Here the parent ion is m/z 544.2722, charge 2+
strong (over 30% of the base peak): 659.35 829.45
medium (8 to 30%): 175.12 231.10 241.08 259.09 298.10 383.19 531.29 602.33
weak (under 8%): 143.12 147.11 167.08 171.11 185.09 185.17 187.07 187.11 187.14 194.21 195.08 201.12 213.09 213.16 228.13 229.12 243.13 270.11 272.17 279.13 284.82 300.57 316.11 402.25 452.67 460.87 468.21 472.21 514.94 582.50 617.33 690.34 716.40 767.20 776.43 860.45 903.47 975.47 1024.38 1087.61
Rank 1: EEGLGAENLR, probability 99%
PTMs: none
Formula: C44H74N14O18
Calculated monoisotopic mass: 1086.5306 Da
Precursor error: -0.6 ppm
Bond coverage: 7 of 9
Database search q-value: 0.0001
Protein: Acetyl-CoA carboxylase 1 (Acaca, Q5SWU9)
Location: 1788-1797
Peak identities: 659.35 (y6) | 829.45 (y8) | 241.08 (b2-H2O) | 231.10 (a2) | 531.29 (y4) | 602.33 (y5) | 259.09 (b2) | 298.10 (b3-H2O) | 175.12 (y1) | 143.12 (internal GL-CO) | 171.11 (internal GL) | 402.25 (y3) | 316.11 (b3) | 228.13 (internal NL) | 468.21 (b5-H2O) | 187.07 (internal EG)

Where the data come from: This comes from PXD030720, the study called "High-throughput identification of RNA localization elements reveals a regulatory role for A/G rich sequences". The sample analysed here came from Mus musculus. Sample details: material: RNA pull-down eluate from differentiated neuronal cell lysate; extract: desthiobiotinylated RNA affinity purification. Enzyme: trypsin. Measured on Q Exactive HF. Fragment peaks have been charge-reduced to 1+ wherever their charge could be determined.